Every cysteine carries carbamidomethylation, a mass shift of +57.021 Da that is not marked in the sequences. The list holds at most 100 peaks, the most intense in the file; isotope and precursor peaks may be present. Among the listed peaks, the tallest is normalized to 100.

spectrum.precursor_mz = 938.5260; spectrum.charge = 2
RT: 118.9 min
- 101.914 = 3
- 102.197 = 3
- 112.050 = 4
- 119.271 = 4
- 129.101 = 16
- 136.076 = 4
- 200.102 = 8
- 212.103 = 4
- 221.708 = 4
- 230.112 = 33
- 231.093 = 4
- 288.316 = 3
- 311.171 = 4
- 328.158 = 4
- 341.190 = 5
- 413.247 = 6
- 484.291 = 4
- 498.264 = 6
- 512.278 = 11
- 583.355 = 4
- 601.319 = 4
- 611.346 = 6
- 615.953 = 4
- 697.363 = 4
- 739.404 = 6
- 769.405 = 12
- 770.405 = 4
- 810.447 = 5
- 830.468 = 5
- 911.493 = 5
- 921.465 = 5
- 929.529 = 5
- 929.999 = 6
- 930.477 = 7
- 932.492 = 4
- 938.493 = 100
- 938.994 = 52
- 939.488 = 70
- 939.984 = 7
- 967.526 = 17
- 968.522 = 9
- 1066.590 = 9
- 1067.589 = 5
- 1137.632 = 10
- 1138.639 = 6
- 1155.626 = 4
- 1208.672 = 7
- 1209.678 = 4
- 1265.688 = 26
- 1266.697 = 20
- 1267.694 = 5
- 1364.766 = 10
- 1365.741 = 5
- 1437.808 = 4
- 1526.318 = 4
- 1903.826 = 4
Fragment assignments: 341.190 y3 +GHK | 967.526 y11 | 1066.590 y12 +V | 1137.632 y13 +A | 1208.672 y14 +A | 1265.688 y15 +G | 1364.766 y16 +V | 200.102 b3 +GAA | 512.278 b7 | 611.346 b8 +V | 739.404 b10 +GA | 810.447 b11 +A | 129.101 y1-18 | 830.468 y20-17^2 | 583.355 a8 | 929.529 precursor-18^2 | 929.999 precursor-17^2 | 212.103 int(TGA-18) | 230.112 int(TGA) | 968.522 y11+i | 1067.589 y12+i | 1138.639 y13+i | 1209.678 y14+i | 1266.697 y15+i | 1267.694 y15+2i
Likeliest peptide: GAAIGAAVGAAVGTGAGVAIGHK - 0.90
Elemental formula: C81H138N26O25 | Mass error: +2.6 ppm | Cleavages seen: 8 of 22 | Residues the ladder does not order: G1-A3, I4-A7, G13-I20, G21-K23

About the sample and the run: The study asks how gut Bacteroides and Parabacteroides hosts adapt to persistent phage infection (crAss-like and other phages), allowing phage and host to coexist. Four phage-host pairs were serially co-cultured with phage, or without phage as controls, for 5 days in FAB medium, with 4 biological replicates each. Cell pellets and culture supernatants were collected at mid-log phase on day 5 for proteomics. The digesting enzyme was trypsin. Setup: Orbitrap Exploris 480, HCD.